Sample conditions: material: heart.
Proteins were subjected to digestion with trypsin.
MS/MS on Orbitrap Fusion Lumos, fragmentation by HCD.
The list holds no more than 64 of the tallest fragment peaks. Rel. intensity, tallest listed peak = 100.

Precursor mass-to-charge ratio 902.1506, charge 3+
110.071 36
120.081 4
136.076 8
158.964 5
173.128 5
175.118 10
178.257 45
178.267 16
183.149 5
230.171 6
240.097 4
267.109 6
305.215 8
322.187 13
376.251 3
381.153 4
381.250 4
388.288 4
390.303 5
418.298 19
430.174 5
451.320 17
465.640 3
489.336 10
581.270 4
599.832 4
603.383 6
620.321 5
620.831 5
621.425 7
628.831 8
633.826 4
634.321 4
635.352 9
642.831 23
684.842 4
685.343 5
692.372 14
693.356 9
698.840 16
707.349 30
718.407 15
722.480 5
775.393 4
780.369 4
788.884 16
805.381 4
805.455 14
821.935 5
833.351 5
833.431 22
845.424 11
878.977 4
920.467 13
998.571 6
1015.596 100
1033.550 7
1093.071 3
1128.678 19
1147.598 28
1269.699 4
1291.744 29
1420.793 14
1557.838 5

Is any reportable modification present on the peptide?
Yes. Modification(s): a TMTpro tag on the N-terminus and deamidation on N5.

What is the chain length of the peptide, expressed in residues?
21 residues long.

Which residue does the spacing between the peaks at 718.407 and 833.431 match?
The peaks are 115.024 apart, matching asparagine (N) with deamidation with residue mass 115.027.

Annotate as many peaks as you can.
immonium H = 110.071 | immonium F = 120.081 | immonium Y = 136.076 | y1 = 175.118 | internal HE = 267.109 | whole tag = 305.215 | y2 = 322.187 | internal NHE = 381.153 | internal PILG = 381.250 | a1 = 390.303 | b1 = 418.298 | internal HEY = 430.174 | b2 = 489.336 | b3 = 603.383 | b9-H2O²⁺ = 633.826 | b9-NH3²⁺ = 634.321 | y5 = 635.352 | b9²⁺ = 642.831 | y6 = 692.372 | b10-NH3²⁺ = 698.840 | b10²⁺ = 707.349 | b4 = 718.407 | b11-NH3²⁺ = 780.369 | b11²⁺ = 788.884 | y7 = 805.455 | b5 = 833.431 | b12²⁺ = 845.424 | b6 = 920.467 | y9-NH3 = 998.571 | y9 = 1015.596 | b7 = 1033.550 | y10 = 1128.678 | b8 = 1147.598 | y11 = 1291.744 | y12 = 1420.793 | y13 = 1557.838

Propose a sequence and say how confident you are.
#1 (tmtpro)-IANDN(deam)SLNHEYLPILGLAEFR (99%)